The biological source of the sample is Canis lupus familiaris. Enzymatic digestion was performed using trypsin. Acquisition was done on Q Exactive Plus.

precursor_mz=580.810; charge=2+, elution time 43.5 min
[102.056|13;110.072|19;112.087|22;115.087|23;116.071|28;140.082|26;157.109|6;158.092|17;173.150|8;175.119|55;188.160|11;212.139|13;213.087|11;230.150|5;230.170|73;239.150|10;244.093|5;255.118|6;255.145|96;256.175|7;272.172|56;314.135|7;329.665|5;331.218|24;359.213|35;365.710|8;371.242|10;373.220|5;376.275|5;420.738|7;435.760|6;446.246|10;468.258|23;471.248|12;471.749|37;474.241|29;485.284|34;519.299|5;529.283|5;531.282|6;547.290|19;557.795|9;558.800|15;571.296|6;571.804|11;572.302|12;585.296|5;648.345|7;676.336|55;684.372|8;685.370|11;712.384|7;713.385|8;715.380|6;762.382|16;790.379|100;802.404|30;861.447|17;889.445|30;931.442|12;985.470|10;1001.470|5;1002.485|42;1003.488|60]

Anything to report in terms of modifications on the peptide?
Affirmative: a TMT 6/10/11-plex tag on the N-terminus.

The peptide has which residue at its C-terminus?
That is arginine (R).

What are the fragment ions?
y1 +R	175.119
y2 +P	272.172
y3 +V	371.242
y4 +N	485.284
y6 +TE	715.380
y7 +S	802.404
b1 +(tmt)-E	359.213
b2 +S	446.246
b3 +T	547.290
b4 +E	676.336
b5 +N	790.379
b6 +V	889.445
y1-18	157.109
y1-17	158.092
y2-17	255.145
y4-17	468.258
b3-18	529.283
a1	331.218
a3	519.299
a4	648.345
a5	762.382
a6	861.447
parent-18^2+	571.804
internal EN	244.093
imm(E)	102.056
imm(R-17)	112.087
whole tag	230.170
parent-18^2+ 13C	572.302

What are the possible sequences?
(tmt)-ESTENVPR
Reliability: very high, 99%
Other contenders: none found